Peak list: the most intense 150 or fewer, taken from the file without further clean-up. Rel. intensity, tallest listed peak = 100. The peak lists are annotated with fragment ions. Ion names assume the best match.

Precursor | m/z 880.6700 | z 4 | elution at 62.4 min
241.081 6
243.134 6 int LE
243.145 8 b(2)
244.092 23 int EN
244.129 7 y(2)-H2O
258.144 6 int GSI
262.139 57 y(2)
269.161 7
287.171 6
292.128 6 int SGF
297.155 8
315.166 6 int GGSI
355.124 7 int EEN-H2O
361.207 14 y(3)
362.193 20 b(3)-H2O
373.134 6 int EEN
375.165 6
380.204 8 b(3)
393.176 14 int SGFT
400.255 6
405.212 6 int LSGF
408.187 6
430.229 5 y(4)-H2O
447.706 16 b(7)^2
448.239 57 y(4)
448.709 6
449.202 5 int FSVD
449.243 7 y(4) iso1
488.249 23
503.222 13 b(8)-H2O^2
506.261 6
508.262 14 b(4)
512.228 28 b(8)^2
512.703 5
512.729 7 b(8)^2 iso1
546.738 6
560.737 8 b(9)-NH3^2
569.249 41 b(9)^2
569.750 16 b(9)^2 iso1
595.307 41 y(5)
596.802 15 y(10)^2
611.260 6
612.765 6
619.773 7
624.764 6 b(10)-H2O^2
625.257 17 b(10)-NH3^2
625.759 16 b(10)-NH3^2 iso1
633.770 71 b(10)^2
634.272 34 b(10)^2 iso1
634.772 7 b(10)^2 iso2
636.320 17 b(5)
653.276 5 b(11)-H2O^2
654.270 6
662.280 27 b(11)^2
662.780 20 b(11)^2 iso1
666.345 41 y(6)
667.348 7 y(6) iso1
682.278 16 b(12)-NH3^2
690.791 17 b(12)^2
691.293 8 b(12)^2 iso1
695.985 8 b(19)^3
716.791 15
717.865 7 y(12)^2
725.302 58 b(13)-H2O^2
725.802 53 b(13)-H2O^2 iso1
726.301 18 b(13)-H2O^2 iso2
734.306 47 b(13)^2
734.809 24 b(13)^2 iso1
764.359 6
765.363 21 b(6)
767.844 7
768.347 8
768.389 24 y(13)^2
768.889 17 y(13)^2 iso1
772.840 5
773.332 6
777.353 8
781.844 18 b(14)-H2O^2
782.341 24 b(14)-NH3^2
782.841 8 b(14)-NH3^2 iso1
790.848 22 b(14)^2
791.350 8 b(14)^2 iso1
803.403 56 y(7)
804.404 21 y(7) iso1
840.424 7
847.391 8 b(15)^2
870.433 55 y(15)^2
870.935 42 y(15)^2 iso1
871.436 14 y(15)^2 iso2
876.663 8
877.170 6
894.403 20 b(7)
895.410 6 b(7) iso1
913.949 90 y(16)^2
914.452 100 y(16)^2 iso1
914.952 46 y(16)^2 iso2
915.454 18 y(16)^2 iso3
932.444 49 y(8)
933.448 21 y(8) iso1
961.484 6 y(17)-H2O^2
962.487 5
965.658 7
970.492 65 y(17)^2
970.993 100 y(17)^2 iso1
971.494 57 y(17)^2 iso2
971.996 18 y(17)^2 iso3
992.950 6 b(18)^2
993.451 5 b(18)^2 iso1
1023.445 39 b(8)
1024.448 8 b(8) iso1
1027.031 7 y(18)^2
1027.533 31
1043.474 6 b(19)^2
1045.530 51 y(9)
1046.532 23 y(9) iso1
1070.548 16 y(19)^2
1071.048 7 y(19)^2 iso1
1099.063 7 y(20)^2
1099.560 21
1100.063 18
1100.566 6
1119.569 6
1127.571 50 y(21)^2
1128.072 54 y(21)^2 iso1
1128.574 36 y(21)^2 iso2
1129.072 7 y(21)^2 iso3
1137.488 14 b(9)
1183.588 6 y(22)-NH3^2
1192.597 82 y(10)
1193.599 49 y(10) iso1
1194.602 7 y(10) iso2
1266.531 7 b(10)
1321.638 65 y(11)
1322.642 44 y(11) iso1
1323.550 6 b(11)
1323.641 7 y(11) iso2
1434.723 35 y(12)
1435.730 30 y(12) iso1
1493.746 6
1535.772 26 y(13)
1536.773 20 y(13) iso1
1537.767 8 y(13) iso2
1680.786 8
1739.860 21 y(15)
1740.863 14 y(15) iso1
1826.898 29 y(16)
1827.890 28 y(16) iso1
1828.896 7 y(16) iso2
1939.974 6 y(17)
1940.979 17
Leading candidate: GK[Carbamidomethyl]HQQEEENEGGSILSGFTLEFLEHAFSVDK
Assignment confidence: 0.40
Alternatives: GKH[Carbamidomethyl]QQEEENEGGSILSGFTLEFLEHAFSVDK (0.20); [Carbamidomethyl]-GKHQQEEENEGGSILSGFTLEFLEHAFSVDK (0.10)
The peaks do not settle the modification site.

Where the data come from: Sample: Glycine max. The digest was prepared with trypsin. Acquisition: HCD on Q Exactive.